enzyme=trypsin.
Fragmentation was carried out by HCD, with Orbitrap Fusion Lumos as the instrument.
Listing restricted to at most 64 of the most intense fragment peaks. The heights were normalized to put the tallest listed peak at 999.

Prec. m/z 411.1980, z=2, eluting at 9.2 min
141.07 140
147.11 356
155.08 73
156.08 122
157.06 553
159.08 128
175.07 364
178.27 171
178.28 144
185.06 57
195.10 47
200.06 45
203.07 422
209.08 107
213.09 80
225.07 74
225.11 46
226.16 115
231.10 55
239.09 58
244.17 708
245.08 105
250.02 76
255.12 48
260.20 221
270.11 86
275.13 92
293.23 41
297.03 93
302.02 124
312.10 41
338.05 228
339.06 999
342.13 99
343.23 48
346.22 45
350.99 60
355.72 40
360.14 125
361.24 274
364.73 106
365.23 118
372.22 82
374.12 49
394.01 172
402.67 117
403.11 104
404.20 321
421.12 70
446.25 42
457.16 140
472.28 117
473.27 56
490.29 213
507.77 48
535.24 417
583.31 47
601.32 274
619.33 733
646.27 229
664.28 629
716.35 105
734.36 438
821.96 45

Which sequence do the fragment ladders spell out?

The precursor has m/z 411.1980 and charge 2+, which gives a neutral mass of 820.381 Da.

y series, reading in from the C-terminus, initial value water plus a proton (19.018):
y1 147.11: +128.09 = K
y2 260.20: +113.09 = L/I
y3 361.24: +101.04 = T
y4 490.29: +129.05 = E
y5 619.33: +129.04 = E
y6 734.36: +115.03 = D
Final y -> MH+: 87.03 = S

Matched to SDEETLK, 820.381 Da calc. The ladders do not distinguish L from I.

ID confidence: almost certain, 99%
Fragment matches: y1 (147.11), y2 (260.20), y3 (361.24), y4 (490.29), y5 (619.33), y6 (734.36), b2 (203.07), y3-H2O (343.23), y4-H2O (472.28), y5-H2O (601.32), y6-H2O (716.35), b2-H2O (185.06), a2 (175.07), internal EET-H2O (342.13), internal EET (360.14), internal DEE (374.12)